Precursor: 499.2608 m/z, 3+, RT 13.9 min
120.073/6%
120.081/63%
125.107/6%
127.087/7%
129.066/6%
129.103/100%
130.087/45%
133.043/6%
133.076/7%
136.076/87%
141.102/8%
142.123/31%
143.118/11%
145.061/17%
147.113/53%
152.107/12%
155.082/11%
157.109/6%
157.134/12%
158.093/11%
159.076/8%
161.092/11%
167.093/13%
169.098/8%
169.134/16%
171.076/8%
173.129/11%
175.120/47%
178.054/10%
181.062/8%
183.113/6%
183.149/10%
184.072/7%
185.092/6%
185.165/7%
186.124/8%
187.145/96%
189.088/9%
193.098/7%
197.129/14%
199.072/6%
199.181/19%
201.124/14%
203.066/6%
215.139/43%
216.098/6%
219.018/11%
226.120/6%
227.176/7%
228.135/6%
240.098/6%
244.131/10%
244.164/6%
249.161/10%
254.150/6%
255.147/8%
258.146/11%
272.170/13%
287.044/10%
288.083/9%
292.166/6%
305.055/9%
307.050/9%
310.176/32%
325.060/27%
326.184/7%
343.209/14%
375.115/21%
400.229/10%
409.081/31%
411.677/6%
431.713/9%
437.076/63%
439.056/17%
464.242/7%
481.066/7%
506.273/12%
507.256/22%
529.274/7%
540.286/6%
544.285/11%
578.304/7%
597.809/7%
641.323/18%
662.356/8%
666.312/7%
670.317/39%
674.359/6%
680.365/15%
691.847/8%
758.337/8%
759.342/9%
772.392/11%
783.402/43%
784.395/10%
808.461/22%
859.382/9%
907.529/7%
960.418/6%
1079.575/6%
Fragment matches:
ion	m/z
y1	147.113
y2	310.176
y5	680.365
y6	808.461
y7	907.529
y8	1079.575
y8++	540.286
y9++	597.809
y10++	641.323
y11++	691.847
b2	215.139
y1-H2O	129.103
y1-NH3	130.087
y2-H2O	292.166
y5-H2O	662.356
b2-H2O	197.129
a2	187.145
int. SDD(+57.02)	375.115
Imm-Y	136.076
Best candidate: LTSDD(+57.02)VKEQIYK (prob. 0.80); else LTSD(+57.02)DVKEQIYK (prob. 0.10)
The doubt is over which residue is modified.
Protein: Small ribosomal subunit protein uS15 (RPS13, P62277)
Residues: 28-39

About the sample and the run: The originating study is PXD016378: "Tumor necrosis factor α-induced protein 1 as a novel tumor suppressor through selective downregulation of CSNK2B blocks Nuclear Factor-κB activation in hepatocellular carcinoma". The material is from Homo sapiens. Sample conditions: strain: MHCC97H; material: cells; genotype: overexpression of Myc-tagged TNFAIP1; treatment: anti-Myc co-immunoprecipitation; extract: anti-Myc pull-down, in-gel tryptic digest. The digest was prepared with trypsin. Acquired on Q Exactive HF-X with HCD.